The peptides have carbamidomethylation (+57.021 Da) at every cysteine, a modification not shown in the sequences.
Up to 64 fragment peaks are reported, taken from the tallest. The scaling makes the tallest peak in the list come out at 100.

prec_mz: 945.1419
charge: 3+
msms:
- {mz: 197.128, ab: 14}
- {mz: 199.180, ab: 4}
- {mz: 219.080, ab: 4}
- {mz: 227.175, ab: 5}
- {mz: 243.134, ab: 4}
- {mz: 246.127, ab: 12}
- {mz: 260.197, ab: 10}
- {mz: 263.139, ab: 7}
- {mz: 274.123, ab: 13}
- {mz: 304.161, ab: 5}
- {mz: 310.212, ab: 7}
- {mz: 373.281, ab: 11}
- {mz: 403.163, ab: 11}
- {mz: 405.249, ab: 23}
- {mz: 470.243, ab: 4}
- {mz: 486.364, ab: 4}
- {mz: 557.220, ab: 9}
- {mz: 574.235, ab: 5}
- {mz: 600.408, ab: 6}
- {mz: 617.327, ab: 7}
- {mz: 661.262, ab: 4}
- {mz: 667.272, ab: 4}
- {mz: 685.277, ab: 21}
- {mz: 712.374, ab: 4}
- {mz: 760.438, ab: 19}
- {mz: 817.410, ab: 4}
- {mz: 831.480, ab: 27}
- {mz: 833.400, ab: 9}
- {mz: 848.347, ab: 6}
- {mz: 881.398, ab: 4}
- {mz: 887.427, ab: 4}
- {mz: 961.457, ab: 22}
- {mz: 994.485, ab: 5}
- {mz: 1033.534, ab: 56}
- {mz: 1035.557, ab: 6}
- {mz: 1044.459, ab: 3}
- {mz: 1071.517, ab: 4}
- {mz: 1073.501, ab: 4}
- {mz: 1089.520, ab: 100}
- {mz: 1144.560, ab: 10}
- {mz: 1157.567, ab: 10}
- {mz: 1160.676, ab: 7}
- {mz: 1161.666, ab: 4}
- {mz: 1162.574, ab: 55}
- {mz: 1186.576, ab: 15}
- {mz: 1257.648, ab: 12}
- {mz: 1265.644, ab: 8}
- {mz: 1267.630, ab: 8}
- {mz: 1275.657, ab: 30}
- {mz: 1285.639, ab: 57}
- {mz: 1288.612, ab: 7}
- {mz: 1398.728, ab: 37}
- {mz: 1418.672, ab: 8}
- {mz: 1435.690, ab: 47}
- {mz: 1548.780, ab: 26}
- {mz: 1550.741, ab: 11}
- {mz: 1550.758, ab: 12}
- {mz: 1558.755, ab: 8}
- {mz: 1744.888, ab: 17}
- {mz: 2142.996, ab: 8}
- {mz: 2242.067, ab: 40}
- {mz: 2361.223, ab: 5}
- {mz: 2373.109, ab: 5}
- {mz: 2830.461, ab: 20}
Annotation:
260.197: y2
373.281: y3
486.364: y4
600.408: y5
760.438: y6
831.480: y7
1033.534: y9
1162.574: y10
1275.657: y11
1435.690: y12
1548.780: y13
1744.888: y15
405.249: b3
617.327: b5
833.400: b7
961.457: b8
1089.520: b9
1186.576: b10
1285.639: b11
1398.728: b12
1558.755: b13
1144.560: y10-H2O
1257.648: y11-H2O
1418.672: y12-NH3
1071.517: b9-H2O
1267.630: b11-H2O
197.128: internal PV
199.180: internal LL-CO
227.175: internal LL
243.134: internal LE
246.127: internal IC-CO
274.123: internal IC
310.212: internal PVI
403.163: internal CLE
470.243: internal PVIC
557.220: internal PDSEQ
685.277: internal PDSEQQ
712.374: internal PVICLE
Leading candidate: KLYPDSEQQPVICLESDACNLLIK (0.99)
Error: +0.0 ppm
Matched intensity: 79%
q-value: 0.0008
Residues the ladder does not order: K1-Y3, P4-D5, S6-E7, S16-D17, I23-K24

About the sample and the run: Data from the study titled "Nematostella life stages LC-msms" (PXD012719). The sample originates from Nematostella vectensis. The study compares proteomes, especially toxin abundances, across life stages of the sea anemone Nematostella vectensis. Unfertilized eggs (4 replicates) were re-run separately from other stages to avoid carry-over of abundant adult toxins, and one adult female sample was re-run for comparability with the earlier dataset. Proteins were cut into peptides with trypsin. The instrument was Q Exactive. Charge deconvolution was applied to those fragments whose charge was readable.